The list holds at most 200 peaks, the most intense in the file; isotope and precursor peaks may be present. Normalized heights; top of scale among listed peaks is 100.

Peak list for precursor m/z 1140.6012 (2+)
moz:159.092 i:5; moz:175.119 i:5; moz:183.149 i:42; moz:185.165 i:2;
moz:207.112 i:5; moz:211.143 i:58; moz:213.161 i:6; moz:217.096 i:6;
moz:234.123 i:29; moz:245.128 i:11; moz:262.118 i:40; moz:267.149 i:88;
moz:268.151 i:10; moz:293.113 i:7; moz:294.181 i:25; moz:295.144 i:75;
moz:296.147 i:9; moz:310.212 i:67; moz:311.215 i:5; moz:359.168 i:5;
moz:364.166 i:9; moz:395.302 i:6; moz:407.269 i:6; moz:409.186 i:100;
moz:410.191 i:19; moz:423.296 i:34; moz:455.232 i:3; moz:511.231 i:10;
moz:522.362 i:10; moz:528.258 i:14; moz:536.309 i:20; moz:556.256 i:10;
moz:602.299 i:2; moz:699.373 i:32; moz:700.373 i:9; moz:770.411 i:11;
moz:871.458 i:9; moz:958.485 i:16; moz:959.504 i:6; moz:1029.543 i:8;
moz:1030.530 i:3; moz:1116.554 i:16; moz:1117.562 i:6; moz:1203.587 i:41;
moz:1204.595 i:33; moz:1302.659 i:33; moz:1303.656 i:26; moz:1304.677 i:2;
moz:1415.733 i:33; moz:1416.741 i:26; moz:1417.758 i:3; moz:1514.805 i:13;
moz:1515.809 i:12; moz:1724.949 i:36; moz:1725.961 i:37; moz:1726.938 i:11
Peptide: FFNFPIVLVSSASTAYEIFK
Estimated confidence: near certain, 99%
Also possible: -
Mods: none; Error: +0.0 ppm; Explained intensity: 93%; Bond coverage: 15 of 19; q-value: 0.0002; Observed mass: 2279.188 Da; Residues whose order the peaks leave open: P5-I6, S11-A12, F19-K20
Interpreted peaks: [(409.186, "b3"), (267.149, "a2"), (295.144, "b2"), (310.212, "int(PIV)"), (211.143, "int(PI)"), (183.149, "int(PI-CO)"), (1203.587, "y11"), (262.118, "int(FN)"), (1725.961, "y16 isotope"), (1724.949, "y16"), (423.296, "int(PIVL)"), (1204.595, "y11 isotope"), (1302.659, "y12"), (1415.733, "y13"), (699.373, "y5"), (234.123, "int(FN-CO)"), (1416.741, "y13 isotope"), (1303.656, "y12 isotope"), (294.181, "y2"), (536.309, "y4"), (410.191, "b3 isotope"), (958.485, "y8"), (1116.554, "y10"), (528.258, "a4"), (1514.805, "y14"), (1515.809, "y14 isotope"), (770.411, "y6"), (245.128, "int(FP)"), (268.151, "a2 isotope"), (522.362, "int(PIVLV)"), (556.256, "b4"), (871.458, "y7"), (700.373, "y5 isotope"), (296.147, "b2 isotope"), (293.113, "int(YE)"), (1117.562, "y10 isotope"), (407.269, "y3"), (213.161, "int(IV)"), (311.215, "int(PIV) isotope"), (602.299, "y11 2+"), (185.165, "int(IV-CO)")]

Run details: Species: Arabidopsis thaliana. Sample details: strain: Col-0; material: roots; treatment: naphthyl acetic acid; dose: 5 µM; time: 3 days after treatment (17 days growth); medium: 0.3x Murashige and Skoog, 1% sucrose, liquid; extract: anti-GFP co-immunoprecipitation of crosslinked microsomes. The digest was prepared with trypsin. Measured on Q Exactive.